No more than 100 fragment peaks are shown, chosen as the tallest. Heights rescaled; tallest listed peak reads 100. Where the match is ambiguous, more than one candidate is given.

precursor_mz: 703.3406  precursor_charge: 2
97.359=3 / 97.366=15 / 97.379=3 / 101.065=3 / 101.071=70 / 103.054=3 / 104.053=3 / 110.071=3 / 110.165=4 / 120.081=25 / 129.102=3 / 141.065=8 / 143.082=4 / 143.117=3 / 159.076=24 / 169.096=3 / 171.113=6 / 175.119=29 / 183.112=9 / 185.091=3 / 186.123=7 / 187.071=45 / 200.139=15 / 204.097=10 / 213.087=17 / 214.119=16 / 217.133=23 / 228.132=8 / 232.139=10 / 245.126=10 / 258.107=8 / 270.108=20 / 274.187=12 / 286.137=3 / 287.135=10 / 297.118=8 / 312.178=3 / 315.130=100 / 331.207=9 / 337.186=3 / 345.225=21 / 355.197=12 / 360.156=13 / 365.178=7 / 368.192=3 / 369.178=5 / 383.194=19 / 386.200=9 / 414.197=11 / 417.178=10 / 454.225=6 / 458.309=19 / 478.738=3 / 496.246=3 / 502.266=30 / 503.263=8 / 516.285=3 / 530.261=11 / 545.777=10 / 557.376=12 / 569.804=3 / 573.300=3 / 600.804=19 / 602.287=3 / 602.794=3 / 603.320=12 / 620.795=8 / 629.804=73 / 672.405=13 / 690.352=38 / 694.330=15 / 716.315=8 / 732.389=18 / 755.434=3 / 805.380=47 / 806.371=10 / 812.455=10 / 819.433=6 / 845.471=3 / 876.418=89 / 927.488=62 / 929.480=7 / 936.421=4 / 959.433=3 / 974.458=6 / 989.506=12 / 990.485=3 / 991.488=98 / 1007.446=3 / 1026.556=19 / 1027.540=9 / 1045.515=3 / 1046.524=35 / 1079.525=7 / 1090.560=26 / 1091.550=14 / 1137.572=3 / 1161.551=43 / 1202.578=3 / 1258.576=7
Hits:
1) FPDGLAN[+0.9840]SSGQVGR [confident, 99%]
Mods: deamidation on N7
Elemental formula: C59H92N18O22
Error: +2.3 ppm
Explained intensity: 43%
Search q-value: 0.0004
Measured neutral mass: 1404.667 Da
Stretches of unproven order: G10-Q11
Peak labels:
| m/z | ion |
|---|---|
| 101.071 | imm Q |
| 120.081 | imm F |
| 175.119 | y1 |
| 217.133 | a2 |
| 232.139 | y2 |
| 245.126 | b2 |
| 270.108 | int. PDG |
| 286.137 | int. DGL |
| 331.207 | y3 |
| 360.156 | b3 |
| 383.194 | int. PDGL |
| 417.178 | b4 |
| 502.266 | a5 |
| 516.285 | y5 |
| 530.261 | b5 |
| 603.320 | y6 |
| 620.795 | y13-H2O²⁺ |
| 629.804 | y13²⁺ |
| 690.352 | y7 |
| 694.330 | precursor-H2O²⁺ |
| 805.380 | y8 |
| 876.418 | y9 |
| 989.506 | y10 |
| 1046.524 | y11 |
| 1161.551 | y12 |

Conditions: The specimen is from Paracoccus denitrificans SD1. Conditions of this sample: material: cells. Protein cleavage by trypsin. Instrument used: Orbitrap Exploris 480. Fragmentation used: HCD.